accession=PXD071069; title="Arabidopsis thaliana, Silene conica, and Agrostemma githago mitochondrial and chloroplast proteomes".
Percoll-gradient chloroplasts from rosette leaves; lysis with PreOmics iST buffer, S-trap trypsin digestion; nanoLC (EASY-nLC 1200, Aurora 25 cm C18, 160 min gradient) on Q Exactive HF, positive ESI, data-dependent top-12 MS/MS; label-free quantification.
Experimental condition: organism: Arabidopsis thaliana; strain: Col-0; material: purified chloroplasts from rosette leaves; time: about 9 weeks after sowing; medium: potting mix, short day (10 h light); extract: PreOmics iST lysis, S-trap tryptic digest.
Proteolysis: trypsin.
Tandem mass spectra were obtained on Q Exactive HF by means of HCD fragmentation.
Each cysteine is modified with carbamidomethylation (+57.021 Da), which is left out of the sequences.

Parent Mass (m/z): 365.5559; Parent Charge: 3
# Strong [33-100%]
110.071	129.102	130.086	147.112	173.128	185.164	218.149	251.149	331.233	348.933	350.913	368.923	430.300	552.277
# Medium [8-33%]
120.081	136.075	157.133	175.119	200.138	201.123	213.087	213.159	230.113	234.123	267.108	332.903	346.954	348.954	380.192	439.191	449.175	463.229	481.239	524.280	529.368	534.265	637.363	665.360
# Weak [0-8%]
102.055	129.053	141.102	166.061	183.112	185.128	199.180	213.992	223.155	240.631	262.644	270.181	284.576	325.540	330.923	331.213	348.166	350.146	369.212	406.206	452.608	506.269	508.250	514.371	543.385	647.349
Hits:
1. LHETALVIAK 0.99
Modified residues: none
Monoisotopic mass: 1093.6495 Da
Backbone bonds with an ion: 8 of 9
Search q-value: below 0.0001
Order not fixed by the main ion series: L1-H2
What each peak is: immonium E (102.055), immonium H (110.071), y1-H2O (129.102), y1-NH3 (130.086), y1 (147.112), AL-CO internal (157.133), AL internal (185.128), LV-CO internal (185.164), y2-H2O (200.138), y2-NH3 (201.123), LV internal (213.159), y2 (218.149), a2 (223.155), b2 (251.149), HE internal (267.108), y3 (331.233), b3 (380.192), y4 (430.300), HETA internal (439.191), b4-H2O (463.229), b4 (481.239), a5 (524.280), b5-H2O (534.265), y5 (543.385), b5 (552.277), a6 (637.363), b6-H2O (647.349), b6 (665.360)